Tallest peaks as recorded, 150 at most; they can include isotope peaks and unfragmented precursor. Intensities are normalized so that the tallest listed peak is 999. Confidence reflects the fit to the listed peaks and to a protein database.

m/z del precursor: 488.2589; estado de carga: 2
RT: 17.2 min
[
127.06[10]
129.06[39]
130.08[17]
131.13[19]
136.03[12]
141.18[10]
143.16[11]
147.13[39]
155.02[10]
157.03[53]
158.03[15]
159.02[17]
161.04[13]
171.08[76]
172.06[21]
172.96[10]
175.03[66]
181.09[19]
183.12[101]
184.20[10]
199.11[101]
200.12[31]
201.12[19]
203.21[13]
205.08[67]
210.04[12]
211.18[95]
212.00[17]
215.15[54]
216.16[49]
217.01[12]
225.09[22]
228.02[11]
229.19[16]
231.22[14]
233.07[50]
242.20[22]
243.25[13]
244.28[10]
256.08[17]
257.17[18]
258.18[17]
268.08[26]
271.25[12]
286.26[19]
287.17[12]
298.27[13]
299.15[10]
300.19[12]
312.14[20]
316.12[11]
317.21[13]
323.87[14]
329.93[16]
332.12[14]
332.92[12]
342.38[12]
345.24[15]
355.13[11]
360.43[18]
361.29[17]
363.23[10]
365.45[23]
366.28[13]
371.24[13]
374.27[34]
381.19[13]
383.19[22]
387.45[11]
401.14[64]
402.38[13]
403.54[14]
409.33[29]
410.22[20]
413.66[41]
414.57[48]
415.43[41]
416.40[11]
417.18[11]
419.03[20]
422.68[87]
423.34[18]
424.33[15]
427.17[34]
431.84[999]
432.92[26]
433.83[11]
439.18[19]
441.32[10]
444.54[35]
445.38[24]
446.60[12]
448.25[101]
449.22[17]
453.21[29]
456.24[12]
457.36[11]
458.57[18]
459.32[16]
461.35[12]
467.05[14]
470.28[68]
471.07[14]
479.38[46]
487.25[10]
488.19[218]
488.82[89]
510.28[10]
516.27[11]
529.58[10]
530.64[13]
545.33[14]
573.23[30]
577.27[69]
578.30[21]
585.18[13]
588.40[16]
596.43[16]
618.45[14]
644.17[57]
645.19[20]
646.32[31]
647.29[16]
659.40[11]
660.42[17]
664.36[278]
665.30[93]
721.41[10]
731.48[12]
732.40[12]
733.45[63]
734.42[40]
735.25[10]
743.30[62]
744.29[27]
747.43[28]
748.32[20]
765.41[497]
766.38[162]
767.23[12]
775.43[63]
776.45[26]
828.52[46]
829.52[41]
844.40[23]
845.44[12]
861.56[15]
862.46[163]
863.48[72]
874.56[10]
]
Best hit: LPTSESSVR (very high)
Precursor error: -0.0 ppm
Cleavages seen: 5 of 8
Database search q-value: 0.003
Residues the ladder does not order: S6-R9
Peak annotations: 183.12 -> a(2), 211.18 -> b(2), 312.14 -> b(3), 422.68 -> y(8)-H2O++, 431.84 -> y(8)++, 448.25 -> y(4), 449.22 -> y(4) 13C, 577.27 -> y(5), 578.30 -> y(5) 13C, 646.32 -> y(6)-H2O, 647.29 -> y(6)-H2O 13C, 664.36 -> y(6), 665.30 -> y(6) 13C, 747.43 -> y(7)-H2O, 765.41 -> y(7), 766.38 -> y(7) 13C, 844.40 -> y(8)-H2O, 845.44 -> y(8)-H2O 13C, 862.46 -> y(8), 863.48 -> y(8) 13C

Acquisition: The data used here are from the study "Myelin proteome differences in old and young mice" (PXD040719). Source organism: Mus musculus. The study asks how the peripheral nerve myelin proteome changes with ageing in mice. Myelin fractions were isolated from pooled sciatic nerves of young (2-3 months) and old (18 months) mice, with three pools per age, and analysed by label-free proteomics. Sample conditions: strain: C57BL/6J; material: sciatic nerve myelin fraction (pooled nerves); extract: myelin isolated by sucrose gradient ultracentrifugation. The protease here was trypsin. Data were collected with HCD fragmentation on Orbitrap Fusion Lumos. Fragment tolerance: 0.5 m/z.